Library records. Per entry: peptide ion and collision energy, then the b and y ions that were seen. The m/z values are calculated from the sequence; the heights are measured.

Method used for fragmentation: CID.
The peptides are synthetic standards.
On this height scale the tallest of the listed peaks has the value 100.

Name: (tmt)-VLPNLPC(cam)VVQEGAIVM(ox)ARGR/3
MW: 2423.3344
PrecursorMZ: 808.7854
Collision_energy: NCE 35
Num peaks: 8
329.239 40 b1
442.323 60 b2
653.418 20 b4
766.502 80 b5
781.401 20 y14++
992.017 100 y18++
1048.559 60 y19++
1122.654 20 b8

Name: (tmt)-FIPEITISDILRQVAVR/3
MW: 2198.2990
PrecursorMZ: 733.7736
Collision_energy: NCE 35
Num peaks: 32
274.187 1 y2
345.224 4 y3
377.239 29 b1
421.272 1 y7++
444.293 4 y4
477.814 74 y8++
490.323 40 b2
535.327 4 y9++
572.352 12 y5
578.844 2 y10++
635.385 3 y11++
685.909 5 y12++
716.418 29 b4
742.451 16 y13++
806.973 4 y14++
814.485 11 b12++
829.502 12 b5
841.537 1 y7
855.499 100 y15++
878.514 13 b13++
912.041 47 y16++
928.048 10 b14++
930.550 11 b6
954.621 5 y8
963.567 26 b15++
1013.101 60 b16++
1043.634 3 b7
1069.648 1 y9
1130.666 2 b8
1156.680 1 y10
1245.693 18 b9
1358.777 2 b10

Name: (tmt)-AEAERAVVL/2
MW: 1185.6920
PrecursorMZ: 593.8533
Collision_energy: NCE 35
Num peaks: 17
231.170 4 y2
301.207 8 b1
379.232 4 y7++
393.719 38 b5++
429.238 14 b6++
430.250 26 b2
478.772 58 b7++
501.287 11 b3
528.306 100 b8++
557.377 31 y5
630.330 34 b4
686.420 4 y6
757.457 39 y7
857.468 2 b6
886.499 21 y8
956.536 10 b7
1055.605 3 b8

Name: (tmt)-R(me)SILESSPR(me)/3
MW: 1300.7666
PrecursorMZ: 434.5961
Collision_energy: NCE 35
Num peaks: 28
187.113 3 y3++
189.135 14 y1
200.647 8 b1++
230.629 40 y4++
244.163 21 b2++
286.187 34 y2
300.705 17 b3++
351.693 3 y6++
357.247 19 b4++
373.219 17 y3
400.287 2 b1
408.235 24 y7++
421.768 48 b5++
451.751 6 y8++
460.251 100 y4
465.285 24 b6++
487.319 3 b2
508.801 71 b7++
557.327 10 b8++
589.294 67 y5
600.403 7 b3
702.378 18 y6
713.487 6 b4
815.462 10 y7
842.530 3 b5
902.494 4 y8
929.562 1 b6
1016.594 3 b7

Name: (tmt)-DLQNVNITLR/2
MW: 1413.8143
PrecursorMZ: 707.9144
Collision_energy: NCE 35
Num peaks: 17
288.203 7 y2
345.197 91 b1
389.251 17 y3
458.281 45 b2
502.335 14 y4
586.340 54 b3
616.378 31 y5
700.383 100 b4
715.446 16 y6
799.451 60 b5
829.489 48 y7
913.494 51 b6
957.548 51 y8
1026.578 54 b7
1070.632 88 y9
1127.626 28 b8
1240.710 33 b9

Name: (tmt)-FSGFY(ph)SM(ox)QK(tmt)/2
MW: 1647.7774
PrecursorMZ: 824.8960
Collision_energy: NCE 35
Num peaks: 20
376.276 83 y1
377.239 100 b1
464.271 70 b2
491.219 4 y5++
504.334 32 y2
521.292 30 b3
564.754 4 y6++
593.264 2 y7++
636.780 2 y8++
651.370 15 y3
668.361 20 b4
738.402 37 y4
911.390 23 b5
981.431 27 y5
998.422 11 b6
1128.500 17 y6
1145.458 23 b7
1185.521 60 y7
1272.553 54 y8
1273.516 89 b8

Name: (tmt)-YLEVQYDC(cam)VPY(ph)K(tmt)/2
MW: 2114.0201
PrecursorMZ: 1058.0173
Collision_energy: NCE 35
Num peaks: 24
376.276 15 y1
393.234 8 b1
506.318 10 b2
619.305 4 y2
635.360 33 b3
716.358 100 y3
734.429 21 b4
740.841 1 y9++
815.427 11 y4
861.904 2 y11++
862.487 24 b5
975.457 19 y5
1025.551 50 b6
1090.484 17 y6
1140.578 46 b7
1253.547 16 y7
1300.608 17 b8
1381.606 4 y8
1399.677 55 b9
1480.674 9 y9
1496.729 1 b10
1609.717 2 y10
1722.801 4 y11
1739.759 1 b11

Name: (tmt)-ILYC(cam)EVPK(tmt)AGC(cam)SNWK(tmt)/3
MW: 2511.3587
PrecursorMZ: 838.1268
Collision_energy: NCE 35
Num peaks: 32
343.254 21 b1
376.276 13 y1
456.338 23 b2
490.745 2 y6++
526.263 2 y7++
562.355 9 y2
619.402 12 b3
676.398 6 y3
704.892 4 y8++
731.431 12 b8++
753.419 100 y9++
763.430 11 y4
766.949 18 b9++
779.432 7 b4
795.460 8 b10++
802.953 34 y10++
867.474 6 y11++
875.475 11 b11++
908.475 22 b5
918.991 3 b12++
923.461 3 y5
947.489 20 y12++
976.013 10 b13++
980.482 14 y6
1007.543 28 b6
1029.021 39 y13++
1051.519 12 y7
1069.052 3 b14++
1085.563 48 y14++
1104.596 1 b7
1408.777 1 y8
1505.830 10 y9

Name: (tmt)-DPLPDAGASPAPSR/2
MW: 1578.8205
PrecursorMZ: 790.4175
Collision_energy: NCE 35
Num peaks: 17
345.197 64 b1
359.204 3 y3
442.250 7 b2
555.334 25 b3
742.384 7 y8
767.414 71 b5
813.421 100 y9
838.451 4 b6
895.472 3 b7
928.448 3 y10
966.509 5 b8
1025.501 41 y11
1053.541 8 b9
1138.585 2 y12
1221.631 9 b11
1235.638 96 y13
1405.716 2 b13

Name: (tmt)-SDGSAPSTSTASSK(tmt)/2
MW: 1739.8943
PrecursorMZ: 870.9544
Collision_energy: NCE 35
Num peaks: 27
317.202 6 b1
376.276 8 y1
432.229 56 b2
463.308 10 y2
489.251 7 b3
547.798 1 y9++
550.340 17 y3
576.283 38 b4
621.377 12 y4
647.320 54 b5
722.425 12 y5
744.373 2 b6
809.457 15 y6
831.405 8 b7
910.504 9 y7
932.452 4 b8
997.536 5 y8
1019.484 5 b9
1094.589 100 y9
1120.532 5 b10
1165.626 16 y10
1191.569 8 b11
1252.658 5 y11
1278.601 6 b12
1309.680 53 y12
1365.633 3 b13
1424.707 6 y13

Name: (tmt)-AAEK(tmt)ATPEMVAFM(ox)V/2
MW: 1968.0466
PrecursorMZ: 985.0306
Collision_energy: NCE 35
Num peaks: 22
412.190 2 y3
483.227 1 y4
501.287 4 b3
628.866 19 b8++
694.386 32 b9++
713.336 3 y6
734.891 2 y11++
743.921 37 b10++
779.439 100 b11++
852.973 79 b12++
858.545 5 b4
926.491 55 b13++
929.582 10 b5
939.431 11 y8
1030.630 25 b6
1040.479 1 y9
1256.725 6 b8
1387.766 6 b9
1468.774 2 y11
1486.834 12 b10
1557.871 9 b11
1704.939 4 b12